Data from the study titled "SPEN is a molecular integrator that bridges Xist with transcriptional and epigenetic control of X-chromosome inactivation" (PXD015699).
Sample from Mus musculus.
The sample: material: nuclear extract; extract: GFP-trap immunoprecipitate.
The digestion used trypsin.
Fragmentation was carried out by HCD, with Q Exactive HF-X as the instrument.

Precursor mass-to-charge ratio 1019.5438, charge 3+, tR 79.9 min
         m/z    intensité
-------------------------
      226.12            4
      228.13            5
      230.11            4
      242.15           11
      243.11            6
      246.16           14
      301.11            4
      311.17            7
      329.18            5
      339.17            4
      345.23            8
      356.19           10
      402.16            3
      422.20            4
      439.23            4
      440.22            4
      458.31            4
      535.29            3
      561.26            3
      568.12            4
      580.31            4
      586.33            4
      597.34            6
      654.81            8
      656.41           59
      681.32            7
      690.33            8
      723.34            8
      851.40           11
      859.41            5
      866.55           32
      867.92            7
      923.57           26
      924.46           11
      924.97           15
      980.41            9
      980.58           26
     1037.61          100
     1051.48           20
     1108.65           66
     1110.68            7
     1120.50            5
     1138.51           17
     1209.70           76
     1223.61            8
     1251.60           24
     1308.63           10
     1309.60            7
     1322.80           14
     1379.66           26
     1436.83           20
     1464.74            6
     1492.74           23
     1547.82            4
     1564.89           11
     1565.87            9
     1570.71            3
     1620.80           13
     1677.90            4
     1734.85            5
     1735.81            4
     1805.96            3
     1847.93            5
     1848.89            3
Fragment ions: 246.16 is y2 +AR | 345.23 is y3 +V | 458.31 is y4 +L | 656.41 is y6 +PT | 866.55 is y8 +PI | 923.57 is y9 +G | 980.58 is y10 +G | 1037.61 is y11 +G | 1108.65 is y12 +A | 1209.70 is y13 +T | 1322.80 is y14 +L | 1436.83 is y15 +N | 1564.89 is y16 +Q | 723.34 is b6 | 851.40 is b7 +Q | 1051.48 is b9 +EA | 1138.51 is b10 +S | 1251.60 is b11 +L | 1308.63 is b12 +G | 654.81 is b12^2 | 1379.66 is b13 +A | 690.33 is b13^2 | 1492.74 is b14 +L | 1620.80 is b15 +Q | 1734.85 is b16 +N | 867.92 is b16^2 | 1847.93 is b17 +L | 924.46 is b17^2 | 1120.50 is b10-H2O | 681.32 is b13-H2O^2 | 859.41 is b16-NH3^2 | 1223.61 is a11 | 1464.74 is a14 | 228.13 is internal-NL | 230.11 is internal-TQ | 242.15 is internal-LQ | 243.11 is internal-QN | 311.17 is internal-NLT-H2O | 329.18 is internal-NLT | 356.19 is internal-LQN | 924.97 is b17^2 M+1
Peptide: STRNYTQEASLGALQNLTAGGGPIPTLVAR 0.99
Molecular formula: C131H218N40O44
Backbone bonds with an ion: 20 of 29
From protein: Plakophilin-2 (Pkp2, Q9CQ73)
Location: 607-636
Protein's organism: Mus musculus
Precursor neutral mass: 3055.610 Da
Residues whose order the peaks leave open: S1-T6, E8-A9, P23-I24, P25-T26, A29-R30